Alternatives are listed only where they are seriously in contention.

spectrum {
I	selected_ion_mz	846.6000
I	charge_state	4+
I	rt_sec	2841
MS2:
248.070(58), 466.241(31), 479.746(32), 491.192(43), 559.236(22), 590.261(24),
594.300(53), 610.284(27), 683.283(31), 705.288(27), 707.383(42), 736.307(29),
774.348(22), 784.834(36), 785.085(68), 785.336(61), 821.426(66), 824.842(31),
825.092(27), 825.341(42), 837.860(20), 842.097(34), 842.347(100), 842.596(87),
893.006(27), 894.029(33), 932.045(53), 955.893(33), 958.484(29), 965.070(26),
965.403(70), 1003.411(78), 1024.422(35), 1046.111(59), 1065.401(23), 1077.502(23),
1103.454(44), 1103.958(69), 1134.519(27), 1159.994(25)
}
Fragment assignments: 466.24: y4; 594.30: y5; 707.38: y6; 821.43: y7; 958.48: y8; 479.75: y8^2; 610.28: y10^2; 955.89: y16^2; 1024.42: y17^2; 683.28: y17^3; 1103.45: y19^2; 1159.99: y20^2; 932.05: y24^3; 965.07: y25^3; 1003.41: y26^3; 1046.11: y27^3; 784.83: y27^4; 824.84: y28^4; 248.07: b2; 491.19: b4; 590.26: b5; 705.29: b6; 1065.40: b9; 893.01: b23^3; 842.10: precursor-18^4; 842.35: precursor-17^4; 785.09: y27^4+i; 785.34: y27^4+2i; 825.09: y28^4+i; 825.34: y28^4+2i; 842.60: precursor-17^4+i; 965.40: y25^3+i; 1103.96: y19^2+i
Candidates, best first:
* SC[Carbamidomethyl]KDVDEC[Carbamidomethyl]ALGTHN[Deamidated]C[Carbamidomethyl]SEAETC[Carbamidomethyl]HNIQGSFR | 90%
Modifications: carbamidomethylation on C2, carbamidomethylation on C8, deamidation on N14, carbamidomethylation on C15 and carbamidomethylation on C21
Molecular formula: C133H207N43O53S4
Theoretical neutral mass: 3382.3707 Da
Bonds covered: 16 of 28
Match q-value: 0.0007
Neutral mass: 3382.371 Da

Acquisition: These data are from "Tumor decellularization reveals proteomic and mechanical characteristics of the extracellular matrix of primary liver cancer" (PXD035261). Sample from Homo sapiens. The sample was digested using trypsin. Instrument = Orbitrap Fusion Lumos; fragmentation = HCD.